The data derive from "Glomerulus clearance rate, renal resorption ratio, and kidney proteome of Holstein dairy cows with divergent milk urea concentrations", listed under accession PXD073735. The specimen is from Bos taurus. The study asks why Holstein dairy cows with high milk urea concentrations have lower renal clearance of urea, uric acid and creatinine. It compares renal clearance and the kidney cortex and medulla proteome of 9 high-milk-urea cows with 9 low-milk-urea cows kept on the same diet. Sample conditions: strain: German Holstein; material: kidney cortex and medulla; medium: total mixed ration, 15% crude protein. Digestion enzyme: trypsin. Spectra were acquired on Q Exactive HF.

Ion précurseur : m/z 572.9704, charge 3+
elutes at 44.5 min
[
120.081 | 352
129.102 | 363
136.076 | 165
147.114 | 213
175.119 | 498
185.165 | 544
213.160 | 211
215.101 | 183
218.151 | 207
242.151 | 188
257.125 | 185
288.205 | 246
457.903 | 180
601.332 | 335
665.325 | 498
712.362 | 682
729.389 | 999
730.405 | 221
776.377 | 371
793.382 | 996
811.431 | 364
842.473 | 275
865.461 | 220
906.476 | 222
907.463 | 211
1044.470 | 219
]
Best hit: IVQQENVIQTM[Oxidation]ELR
Est. probability: 99%
Modifications: oxidation on M11
From protein: Sorting nexin-8 (SNX8, Q2KHV6)
Protein positions: 371-384
Peak labels: y1 175.119, a2 185.165, b2 213.160, int. IQ 242.151, int. QQ 257.125, y2 288.205, y5-CH4SO 601.332, y5 665.325, b6 712.362, y6-CH4SO 729.389, y6 793.382, b7 811.431, y7-CH4SO 842.473, y7 906.476